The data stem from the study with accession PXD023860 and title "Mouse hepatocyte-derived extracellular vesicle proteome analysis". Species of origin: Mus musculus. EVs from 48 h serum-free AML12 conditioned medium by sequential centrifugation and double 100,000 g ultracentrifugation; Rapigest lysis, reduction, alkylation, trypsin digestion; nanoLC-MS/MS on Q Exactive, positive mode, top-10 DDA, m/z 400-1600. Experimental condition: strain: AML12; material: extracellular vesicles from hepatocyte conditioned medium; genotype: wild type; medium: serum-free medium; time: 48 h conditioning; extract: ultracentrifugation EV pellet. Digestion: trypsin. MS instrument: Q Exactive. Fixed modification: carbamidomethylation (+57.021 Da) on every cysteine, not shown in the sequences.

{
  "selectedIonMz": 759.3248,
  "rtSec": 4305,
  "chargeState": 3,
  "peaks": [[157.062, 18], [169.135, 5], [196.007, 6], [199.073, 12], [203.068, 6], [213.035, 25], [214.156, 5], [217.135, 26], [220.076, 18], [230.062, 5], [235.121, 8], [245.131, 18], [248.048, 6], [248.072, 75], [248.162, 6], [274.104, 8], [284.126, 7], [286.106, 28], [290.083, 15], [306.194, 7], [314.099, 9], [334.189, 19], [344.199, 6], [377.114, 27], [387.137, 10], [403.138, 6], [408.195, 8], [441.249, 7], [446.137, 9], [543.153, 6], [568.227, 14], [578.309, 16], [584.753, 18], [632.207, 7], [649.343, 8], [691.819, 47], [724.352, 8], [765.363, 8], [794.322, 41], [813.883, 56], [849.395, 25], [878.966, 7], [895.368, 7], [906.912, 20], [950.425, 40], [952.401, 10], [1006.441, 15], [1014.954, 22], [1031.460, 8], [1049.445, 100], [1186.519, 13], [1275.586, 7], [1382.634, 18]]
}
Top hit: SCESDAPFPVHPGTPECCTK, firm
Mods: only the fixed ones
Elemental formula: C94H142N26O34S3
Cleavages seen: 15 of 19
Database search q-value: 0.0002
Source protein: Vitamin D-binding protein (Gc, P21614)
Taxon: Mus musculus
Neutral mass: 2274.953 Da
Explained peaks: {"203.068": "internal-SD", "217.135": "internal-PF-28", "220.076": "a2", "230.062": "b2-18", "235.121": "internal-HP", "245.131": "internal-PF", "248.072": "b2", "248.162": "y2", "274.104": "internal-SDA", "284.126": "internal-DAP", "290.083": "internal-CE", "334.189": "internal-PVH", "344.199": "internal-FPV", "377.114": "b3", "387.137": "internal-PEC", "408.195": "y3", "441.249": "internal-PFPV", "446.137": "b4-18", "568.227": "y4", "578.309": "internal-PFPVH", "584.753": "y10-18(2+)", "632.207": "b6-18", "691.819": "y12(2+)", "765.363": "y13(2+)", "794.322": "y6", "813.883": "y14(2+)", "849.395": "y15(2+)", "895.368": "y7", "906.912": "y16(2+)", "950.425": "y17(2+)", "952.401": "y8", "1006.441": "y18-17(2+)", "1014.954": "y18(2+)", "1049.445": "y9", "1186.519": "y10", "1382.634": "y12"}